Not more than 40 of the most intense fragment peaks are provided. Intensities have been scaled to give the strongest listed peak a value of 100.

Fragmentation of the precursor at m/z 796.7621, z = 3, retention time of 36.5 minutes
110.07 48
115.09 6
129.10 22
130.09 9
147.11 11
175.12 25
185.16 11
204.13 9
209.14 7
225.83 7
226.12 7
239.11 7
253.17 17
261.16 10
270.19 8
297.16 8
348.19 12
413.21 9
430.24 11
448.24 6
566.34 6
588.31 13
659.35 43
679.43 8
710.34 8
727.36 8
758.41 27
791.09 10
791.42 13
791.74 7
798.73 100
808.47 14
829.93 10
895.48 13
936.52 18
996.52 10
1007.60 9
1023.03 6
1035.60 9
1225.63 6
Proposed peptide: IRPQAIEQVQTQTHVASAPASR
Est. probability: 99%
PTMs: none; Calculated mass: 2387.2670 Da; Matched intensity: 57%; Bonds covered: 14 of 21; Organism: Homo sapiens; Peptide ends: one end was not made by the enzyme
Assigned peaks:
110.07 48 H immonium
115.09 6 unknown
129.10 22 unknown
130.09 9 unknown
147.11 11 unknown
175.12 25 y1
185.16 11 unknown
204.13 9 unknown
209.14 7 unknown
225.83 7 unknown
226.12 7 int PQ
239.11 7 int TH
253.17 17 b2-NH3
261.16 10 unknown
270.19 8 b2
297.16 8 int PQA
348.19 12 unknown
413.21 9 y4-NH3
430.24 11 y4
448.24 6 y9²⁺
566.34 6 b5
588.31 13 y6
659.35 43 y7
679.43 8 b6
710.34 8 unknown
727.36 8 unknown
758.41 27 y8
791.09 10 parent-NH3³⁺
791.42 13 unknown
791.74 7 unknown
798.73 100 unknown
808.47 14 b7
829.93 10 unknown
895.48 13 y9
936.52 18 b8
996.52 10 y10
1007.60 9 a9
1023.03 6 unknown
1035.60 9 b9
1225.63 6 y12

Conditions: The analysed material came from Homo sapiens. Sample conditions: strain: Expi293F; material: purified recombinant PBAF complex bound to acetylated nucleosome; treatment: DSS cross-linking with ADP-BeF3. Protein digestion was performed with trypsin. These are HCD spectra acquired on Q Exactive.